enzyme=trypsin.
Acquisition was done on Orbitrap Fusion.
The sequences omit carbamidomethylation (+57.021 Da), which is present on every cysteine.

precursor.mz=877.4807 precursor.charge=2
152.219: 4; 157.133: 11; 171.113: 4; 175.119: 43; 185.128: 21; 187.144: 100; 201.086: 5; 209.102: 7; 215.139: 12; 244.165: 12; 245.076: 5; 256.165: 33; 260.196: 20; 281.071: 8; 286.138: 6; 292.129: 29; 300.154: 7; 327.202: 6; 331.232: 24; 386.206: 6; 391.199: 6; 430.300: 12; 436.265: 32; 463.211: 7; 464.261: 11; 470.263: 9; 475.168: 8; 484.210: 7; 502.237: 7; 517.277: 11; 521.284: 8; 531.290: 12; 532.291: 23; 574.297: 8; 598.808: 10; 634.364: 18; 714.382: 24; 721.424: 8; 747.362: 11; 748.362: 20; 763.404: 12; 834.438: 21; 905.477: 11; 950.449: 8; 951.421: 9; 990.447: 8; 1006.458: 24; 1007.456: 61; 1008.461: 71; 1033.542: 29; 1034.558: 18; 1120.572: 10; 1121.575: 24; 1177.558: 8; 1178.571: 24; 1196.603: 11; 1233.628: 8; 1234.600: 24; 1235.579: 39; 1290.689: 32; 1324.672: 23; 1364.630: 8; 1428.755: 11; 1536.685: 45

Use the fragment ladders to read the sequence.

Converting the precursor at m/z 877.4807 (2+) to neutral mass gives 1752.947 Da.

y ladder, read from the C-terminal end, beginning with water plus a proton (19.018):
y2 260.196: +241.178 = a gap consistent with K + L/I
y3 331.232: +71.036 = A
y4 430.300: +99.068 = V
y6 721.424: +291.124 = a gap consistent with Q + Y
y? 1290.689: +569.265 = unidentified residues
Going from the last y ion to the whole peptide (MH+): 463.27 = unidentified residues

b ladder as read from the N-terminus, with a proton (1.007) as the base:
b2 185.128: +184.121 = a gap consistent with A + L/I
b3 256.165: +71.037 = A
b4 327.202: +71.037 = A
b5 464.261: +137.059 = H
b6 521.284: +57.023 = G
b7 634.364: +113.080 = L/I
b8 763.404: +129.040 = E
b9 834.438: +71.034 = A
b10 905.477: +71.039 = A
b11 1033.542: +128.065 = Q
b12 1196.603: +163.061 = Y
b13 1324.672: +128.069 = Q

From these steps alone: [184.121 Da]AAHGLEAAQYQVA[241.178 Da]. Mass does not tell L from I, so L stands for either.

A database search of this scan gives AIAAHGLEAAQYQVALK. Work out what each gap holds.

184.121 = AI (calculated 184.121)
241.178 = LK (calculated 241.179)
Peptide mass: 1752.952 Da (calculated).

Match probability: 99%
Matched peaks:
mz,ion
157.133,a(2)
185.128,b(2)
256.165,b(3)
260.196,y(2)
300.154,GLE internal
327.202,b(4)
331.232,y(3)
391.199,YQV internal
430.300,y(4)
436.265,a(5)
464.261,b(5)
517.277,b(11)++
521.284,b(6)
598.808,b(12)++
634.364,b(7)
714.382,y(13)++
721.424,y(6)
763.404,b(8)
834.438,b(9)
905.477,b(10)
1033.542,b(11)
1196.603,b(12)
1290.689,y(12)
1324.672,b(13)